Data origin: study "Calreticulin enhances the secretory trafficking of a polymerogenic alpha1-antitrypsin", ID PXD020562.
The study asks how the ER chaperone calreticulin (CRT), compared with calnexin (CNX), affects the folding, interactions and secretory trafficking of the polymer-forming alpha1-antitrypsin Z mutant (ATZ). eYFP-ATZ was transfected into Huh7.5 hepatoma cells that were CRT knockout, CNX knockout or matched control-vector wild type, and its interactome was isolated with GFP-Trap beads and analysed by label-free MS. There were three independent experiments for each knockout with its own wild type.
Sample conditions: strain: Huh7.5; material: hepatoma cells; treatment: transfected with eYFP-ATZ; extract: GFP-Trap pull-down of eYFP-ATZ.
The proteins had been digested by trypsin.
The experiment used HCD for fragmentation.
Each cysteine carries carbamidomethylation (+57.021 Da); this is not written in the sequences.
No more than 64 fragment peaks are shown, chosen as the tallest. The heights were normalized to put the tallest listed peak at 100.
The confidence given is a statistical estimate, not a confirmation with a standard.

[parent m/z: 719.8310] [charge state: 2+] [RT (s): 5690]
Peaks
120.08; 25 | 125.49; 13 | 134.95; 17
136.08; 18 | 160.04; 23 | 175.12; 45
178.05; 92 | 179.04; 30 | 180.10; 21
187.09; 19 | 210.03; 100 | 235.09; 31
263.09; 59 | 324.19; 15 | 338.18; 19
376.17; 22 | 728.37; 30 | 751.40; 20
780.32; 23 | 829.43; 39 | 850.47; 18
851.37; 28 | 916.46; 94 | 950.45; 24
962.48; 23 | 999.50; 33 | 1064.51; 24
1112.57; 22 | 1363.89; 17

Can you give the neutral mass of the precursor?
1437.647 Da, the result of (m/z minus 1.00728) times 2.

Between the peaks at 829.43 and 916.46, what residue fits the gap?
Gap 87.03: serine (S), residue mass 87.03.

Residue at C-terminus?
That is arginine (R).

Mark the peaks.
175.12 (y1 +R) | 338.18 (y2 +Y) | 728.37 (y6) | 829.43 (y7 +T) | 916.46 (y8 +S) | 263.09 (b2 +MM) | 376.17 (b3 +L) | 1112.57 (y10-CH4SO) | 235.09 (a2) | 120.08 (imm(F)) | 136.08 (imm(Y))

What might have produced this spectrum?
{"MMLM[Oxidation]STATAFYR": 0.99}

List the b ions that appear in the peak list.
b2 and b3.

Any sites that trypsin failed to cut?
There are none.